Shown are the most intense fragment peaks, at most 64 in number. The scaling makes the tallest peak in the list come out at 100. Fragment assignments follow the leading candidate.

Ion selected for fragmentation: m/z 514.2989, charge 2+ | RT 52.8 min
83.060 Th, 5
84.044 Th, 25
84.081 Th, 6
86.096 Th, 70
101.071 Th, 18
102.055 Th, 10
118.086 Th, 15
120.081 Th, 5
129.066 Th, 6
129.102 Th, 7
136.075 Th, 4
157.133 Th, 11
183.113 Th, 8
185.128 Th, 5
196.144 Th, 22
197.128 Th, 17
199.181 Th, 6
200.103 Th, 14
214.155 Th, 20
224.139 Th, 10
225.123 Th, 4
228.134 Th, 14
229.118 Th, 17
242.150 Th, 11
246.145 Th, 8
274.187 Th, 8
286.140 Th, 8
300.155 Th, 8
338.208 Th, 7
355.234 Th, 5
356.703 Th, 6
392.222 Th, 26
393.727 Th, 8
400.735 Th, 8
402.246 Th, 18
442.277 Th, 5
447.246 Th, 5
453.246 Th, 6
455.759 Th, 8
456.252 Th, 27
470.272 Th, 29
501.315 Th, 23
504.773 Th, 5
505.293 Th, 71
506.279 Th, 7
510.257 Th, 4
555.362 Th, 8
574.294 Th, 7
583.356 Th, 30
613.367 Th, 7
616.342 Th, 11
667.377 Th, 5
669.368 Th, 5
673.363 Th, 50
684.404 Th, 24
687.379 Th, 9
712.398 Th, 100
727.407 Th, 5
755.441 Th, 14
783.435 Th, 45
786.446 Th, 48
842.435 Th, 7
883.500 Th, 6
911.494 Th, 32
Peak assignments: 118.086 = y1 +V; 274.187 = y2 +R; 402.246 = y3 +Q; 501.315 = y4 +V; 616.342 = y5 +D; 673.363 = y6 +G; 786.446 = y7 +L; 393.727 = y7 2+; 242.150 = b2 +QL; 355.234 = b3 +L; 455.759 = b8 2+; 224.139 = b2-H2O; 225.123 = b2-NH3; 338.208 = b3-NH3; 510.257 = b5-NH3; 447.246 = b8-NH3 2+; 101.071 = a1; 214.155 = a2; 505.293 = p-H2O 2+; 228.134 = int. VQ; 286.140 = int. LGD; 84.044 = immonium Q-NH3; 86.096 = immonium L/I
Peptide matches:
* QLLGDVQRV - 0.99
Formula: C44H78N14O14
Monoisotopic mass: 1026.5822 Da
Precursor mass error: +1.0 ppm
Intensity explained: 44%
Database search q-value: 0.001
Species: Homo sapiens
Observed mass: 1026.583 Da

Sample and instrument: The origin of the sample is Homo sapiens. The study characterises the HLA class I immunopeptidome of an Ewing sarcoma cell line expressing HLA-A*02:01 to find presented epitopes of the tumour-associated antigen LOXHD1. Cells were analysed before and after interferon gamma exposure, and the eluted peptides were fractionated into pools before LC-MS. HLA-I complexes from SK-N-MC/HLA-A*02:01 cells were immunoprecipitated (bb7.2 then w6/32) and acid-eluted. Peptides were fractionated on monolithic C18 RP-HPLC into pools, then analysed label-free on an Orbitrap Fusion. Note that the peptides were measured with no protease digestion. The peptide ions were fragmented by HCD; the mass spectrometer was Orbitrap Fusion.